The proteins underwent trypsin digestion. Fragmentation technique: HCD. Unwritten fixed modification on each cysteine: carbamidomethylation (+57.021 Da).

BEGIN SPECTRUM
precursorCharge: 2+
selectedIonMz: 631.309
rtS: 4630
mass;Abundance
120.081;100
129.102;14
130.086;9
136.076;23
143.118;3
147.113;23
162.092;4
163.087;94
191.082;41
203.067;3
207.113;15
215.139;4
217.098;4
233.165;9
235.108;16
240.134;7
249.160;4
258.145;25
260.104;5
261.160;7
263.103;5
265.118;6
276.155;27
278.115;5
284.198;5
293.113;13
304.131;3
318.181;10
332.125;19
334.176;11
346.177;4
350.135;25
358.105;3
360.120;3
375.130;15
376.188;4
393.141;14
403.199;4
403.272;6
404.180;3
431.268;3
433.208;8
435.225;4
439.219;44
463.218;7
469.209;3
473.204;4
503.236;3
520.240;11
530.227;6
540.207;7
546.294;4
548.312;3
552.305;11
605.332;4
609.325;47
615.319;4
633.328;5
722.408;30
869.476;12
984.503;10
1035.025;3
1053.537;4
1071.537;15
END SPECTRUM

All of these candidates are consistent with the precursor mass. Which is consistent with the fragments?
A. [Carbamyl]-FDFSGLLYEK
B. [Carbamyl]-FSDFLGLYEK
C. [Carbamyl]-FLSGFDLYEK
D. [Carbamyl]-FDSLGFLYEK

B; [Carbamyl]-FSDFLGLYEK.

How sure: 0.99
Assignments:
- 120.081: imm(F)
- 163.087: a1
- 609.325: y5
- 439.219: y3
- 191.082: b1
- 722.408: y6
- 276.155: y2
- 258.145: y2-H2O
- 350.135: SDF internal
- 147.113: y1
- 136.076: imm(Y)
- 332.125: SDF-H2O internal
- 235.108: DF-CO internal
- 375.130: b3-H2O
- 1071.537: y9
- 393.141: b3
- 129.102: y1-H2O
- 293.113: YE internal
- 869.476: y7
- 552.305: y4
- 334.176: GLY internal
- 984.503: y8
- 318.181: FLG internal
- 130.086: y1-NH3
- 233.165: FL-CO internal
- 433.208: DFLG internal
- 261.160: FL internal
- 463.218: SDFL internal
- 540.207: b4
- 265.118: YE-CO internal
- 284.198: LGL internal
- 263.103: DF internal
- 260.104: b2-H2O
- 278.115: b2
- 376.188: DFL internal
- 203.067: SD internal
- 431.268: FLGL internal